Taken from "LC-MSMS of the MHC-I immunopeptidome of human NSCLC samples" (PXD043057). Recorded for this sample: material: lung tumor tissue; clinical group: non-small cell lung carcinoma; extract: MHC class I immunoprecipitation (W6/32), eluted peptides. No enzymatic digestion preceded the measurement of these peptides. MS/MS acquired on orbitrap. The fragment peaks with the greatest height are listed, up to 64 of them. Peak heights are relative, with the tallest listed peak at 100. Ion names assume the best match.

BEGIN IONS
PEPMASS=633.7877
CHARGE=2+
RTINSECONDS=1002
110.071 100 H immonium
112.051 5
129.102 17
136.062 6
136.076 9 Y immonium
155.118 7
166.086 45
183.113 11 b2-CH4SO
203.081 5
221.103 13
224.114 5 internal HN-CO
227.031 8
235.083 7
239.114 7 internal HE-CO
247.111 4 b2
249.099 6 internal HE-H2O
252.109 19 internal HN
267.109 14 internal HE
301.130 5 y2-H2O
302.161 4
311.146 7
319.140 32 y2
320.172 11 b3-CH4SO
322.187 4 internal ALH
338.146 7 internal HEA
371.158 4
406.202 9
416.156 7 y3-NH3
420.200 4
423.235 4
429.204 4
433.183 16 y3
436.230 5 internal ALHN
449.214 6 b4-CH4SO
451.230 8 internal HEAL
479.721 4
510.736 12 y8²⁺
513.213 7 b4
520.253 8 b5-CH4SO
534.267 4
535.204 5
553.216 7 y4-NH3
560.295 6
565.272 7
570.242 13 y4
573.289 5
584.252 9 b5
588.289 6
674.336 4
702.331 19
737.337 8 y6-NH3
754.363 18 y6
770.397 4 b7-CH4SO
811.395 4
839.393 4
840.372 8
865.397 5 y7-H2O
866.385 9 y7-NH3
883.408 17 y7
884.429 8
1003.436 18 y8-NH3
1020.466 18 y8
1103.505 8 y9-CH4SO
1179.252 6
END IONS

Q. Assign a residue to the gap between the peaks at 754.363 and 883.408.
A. Observed 129.045, residue mass 129.043, matched to glutamate (E).

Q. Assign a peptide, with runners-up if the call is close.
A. VM[+15.9949]HEALHNHY
P(correct): 99%

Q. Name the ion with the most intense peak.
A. m/z 110.071 represents H immonium, namely the immonium ion of histidine.

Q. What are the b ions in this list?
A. b2, b4 and b5.

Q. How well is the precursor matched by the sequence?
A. Calc. m/z 633.7878, error -0.2 ppm.

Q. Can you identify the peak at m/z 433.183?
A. Peak at m/z 433.183, assigned y3: the last 3 residues (NHY), charge 1+.